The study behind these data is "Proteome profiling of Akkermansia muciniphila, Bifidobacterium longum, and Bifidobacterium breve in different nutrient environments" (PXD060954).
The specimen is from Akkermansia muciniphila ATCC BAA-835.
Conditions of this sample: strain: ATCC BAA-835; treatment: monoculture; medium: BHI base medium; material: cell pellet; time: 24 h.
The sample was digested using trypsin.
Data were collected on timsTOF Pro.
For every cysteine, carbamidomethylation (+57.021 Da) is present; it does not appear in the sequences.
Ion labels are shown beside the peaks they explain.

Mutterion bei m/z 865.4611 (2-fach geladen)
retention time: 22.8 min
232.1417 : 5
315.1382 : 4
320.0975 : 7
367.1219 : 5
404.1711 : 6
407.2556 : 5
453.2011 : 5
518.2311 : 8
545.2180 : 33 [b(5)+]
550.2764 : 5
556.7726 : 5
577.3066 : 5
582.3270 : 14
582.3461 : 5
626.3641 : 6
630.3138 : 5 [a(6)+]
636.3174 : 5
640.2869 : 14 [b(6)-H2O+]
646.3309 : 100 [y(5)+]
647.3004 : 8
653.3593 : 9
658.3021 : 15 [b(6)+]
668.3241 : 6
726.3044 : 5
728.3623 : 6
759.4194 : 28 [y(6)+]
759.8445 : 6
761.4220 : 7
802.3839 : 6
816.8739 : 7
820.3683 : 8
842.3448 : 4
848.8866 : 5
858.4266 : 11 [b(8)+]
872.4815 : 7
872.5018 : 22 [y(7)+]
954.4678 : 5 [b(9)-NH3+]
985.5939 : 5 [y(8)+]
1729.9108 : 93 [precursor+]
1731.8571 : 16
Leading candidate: TEGQEISLLLPNLM[Oxidation]R
Match confidence: 0.90
Calculated monoisotopic mass: 1728.9080 Da | Error: -0.2 ppm | Explained intensity: 64% | Bond coverage: 6 of 14 | Taxon: Akkermansia muciniphila | Neutral mass: 1728.908 Da | Order not shown by the fragments: T1-E5, P11-R15